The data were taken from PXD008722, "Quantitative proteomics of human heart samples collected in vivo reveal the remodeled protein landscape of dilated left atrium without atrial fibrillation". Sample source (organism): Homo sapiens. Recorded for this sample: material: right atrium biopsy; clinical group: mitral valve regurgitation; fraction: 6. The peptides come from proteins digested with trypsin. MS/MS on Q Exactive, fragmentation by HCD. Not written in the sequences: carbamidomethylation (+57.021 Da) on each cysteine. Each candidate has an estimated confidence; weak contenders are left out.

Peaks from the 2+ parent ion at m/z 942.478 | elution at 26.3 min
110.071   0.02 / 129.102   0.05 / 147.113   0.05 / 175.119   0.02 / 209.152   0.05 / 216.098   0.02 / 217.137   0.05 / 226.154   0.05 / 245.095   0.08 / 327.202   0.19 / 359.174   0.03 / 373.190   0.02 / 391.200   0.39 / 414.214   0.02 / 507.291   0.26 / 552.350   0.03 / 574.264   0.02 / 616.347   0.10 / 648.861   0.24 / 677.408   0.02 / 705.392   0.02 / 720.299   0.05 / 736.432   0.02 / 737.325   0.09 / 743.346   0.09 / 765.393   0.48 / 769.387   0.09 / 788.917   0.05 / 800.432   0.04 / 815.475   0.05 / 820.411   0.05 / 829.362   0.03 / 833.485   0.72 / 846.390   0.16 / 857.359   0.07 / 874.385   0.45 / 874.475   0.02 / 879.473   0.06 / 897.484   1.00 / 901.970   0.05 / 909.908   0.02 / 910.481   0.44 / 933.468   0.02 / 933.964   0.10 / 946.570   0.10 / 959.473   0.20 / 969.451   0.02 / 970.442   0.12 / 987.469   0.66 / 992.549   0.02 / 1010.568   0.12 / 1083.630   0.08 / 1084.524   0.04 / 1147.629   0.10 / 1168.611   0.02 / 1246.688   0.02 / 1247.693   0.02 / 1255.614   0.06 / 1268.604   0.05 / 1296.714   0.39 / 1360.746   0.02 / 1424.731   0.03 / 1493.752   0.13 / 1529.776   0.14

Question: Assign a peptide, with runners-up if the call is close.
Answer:
1) MLNTNYHLPPSPKPM[+15.9949]K, 99%

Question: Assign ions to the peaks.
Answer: 897.484 [y8], 833.485 [y8-CH4SO], 987.469 [b8], 874.385 [b7], 910.481 [prec-CH4SO 2+], 391.200 [y3], 507.291 [int(PPSPK)], 959.473 [a8], 327.202 [y3-CH4SO], 846.390 [a7], 1493.752 [b13], 1010.568 [y9], 970.442 [b8-NH3], 1147.629 [y10], 946.570 [y9-CH4SO], 933.964 [prec-NH3 2+], 616.347 [y5], 737.325 [b6], 1083.630 [y10-CH4SO], 245.095 [int(PM[+15.9949])], 857.359 [b7-NH3], 879.473 [y8-H2O], 226.154 [int(PK)], 129.102 [y1-H2O], 1268.604 [b11], 217.137 [a2], 720.299 [b6-NH3], 820.411 [y14 2+], 147.113 [y1], 1084.524 [b9], 800.432 [y7], 552.350 [y5-CH4SO], 1424.731 [y12], 359.174 [b3], 110.071 [imm H], 574.264 [b5], 933.468 [prec-H2O 2+], 373.190 [y3-H2O], 1247.693 [y11-CH4SO iso1], 736.432 [y7-CH4SO], 1246.688 [y11-CH4SO], 414.214 [int(YHL)], 969.451 [b8-H2O], 216.098 [int(NT)], 992.549 [y9-H2O]

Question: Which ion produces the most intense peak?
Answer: Identity of m/z 897.484: y8 - the last 8 residues (PPSPKPMK), charge 1+.

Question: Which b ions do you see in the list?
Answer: b3, b5, b6, b7, b8, b9, b11 and b13.

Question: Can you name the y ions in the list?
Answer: y1, y3, y5, y7, y8, y9, y10, y12 and y14.